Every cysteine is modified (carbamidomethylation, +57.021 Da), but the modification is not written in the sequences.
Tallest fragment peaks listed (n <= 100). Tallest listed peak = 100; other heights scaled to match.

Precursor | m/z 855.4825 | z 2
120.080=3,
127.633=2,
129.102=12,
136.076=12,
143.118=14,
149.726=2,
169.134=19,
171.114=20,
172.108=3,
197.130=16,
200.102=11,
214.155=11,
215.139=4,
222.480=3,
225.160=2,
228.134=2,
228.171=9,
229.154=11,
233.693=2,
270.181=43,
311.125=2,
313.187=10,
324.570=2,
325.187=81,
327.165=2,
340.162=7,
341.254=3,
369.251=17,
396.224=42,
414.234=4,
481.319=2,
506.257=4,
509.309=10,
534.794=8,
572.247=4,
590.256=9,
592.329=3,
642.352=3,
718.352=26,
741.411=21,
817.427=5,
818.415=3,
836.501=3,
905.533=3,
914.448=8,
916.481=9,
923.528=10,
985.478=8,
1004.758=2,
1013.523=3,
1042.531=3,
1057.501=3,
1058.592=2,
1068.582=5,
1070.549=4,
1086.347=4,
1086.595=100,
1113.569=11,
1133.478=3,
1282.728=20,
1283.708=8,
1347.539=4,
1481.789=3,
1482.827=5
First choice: AVVVKPNQSYPVQALP (prob. 0.99)
Monoisotopic mass: 1708.9512 Da
Explained intensity: 74%
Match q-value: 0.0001
Order not fixed by the main ion series: A1-V2, K5-Q8, Q13-A14, L15-P16
What each peak is:
1086.595 b10
325.187 internal-PVQ
270.181 b3
396.224 internal-PVQA
741.411 b14^2+
171.114 b2
1282.728 b12
169.134 internal-PV-CO
369.251 b4
197.130 internal-PV
143.118 a2
136.076 imm(Y)
200.102 internal-QA
229.154 y2
509.309 internal-PVQAL
923.528 b9
313.187 internal-QAL
228.171 internal-VK
590.256 internal-PNQSY
534.794 b10-H2O^2+
340.162 internal-PNQ
1068.582 b10-H2O
341.254 a4
172.108 internal-QA-CO
592.329 b11^2+
836.501 b8
905.533 b9-H2O
228.134 internal-VQ

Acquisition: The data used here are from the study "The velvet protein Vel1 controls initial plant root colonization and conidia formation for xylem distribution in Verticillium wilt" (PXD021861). The sample was taken from Verticillium dahliae JR2. Recorded for this sample: strain: JR2; material: mycelium; medium: potato dextrose medium; time: 72 h growth; extract: GFP-Trap affinity pull-down. For digestion, trypsin was used. Mass spectrometer: Q Exactive HF. Fragment m/z values are singly charged equivalents where a charge could be assigned, and as recorded otherwise.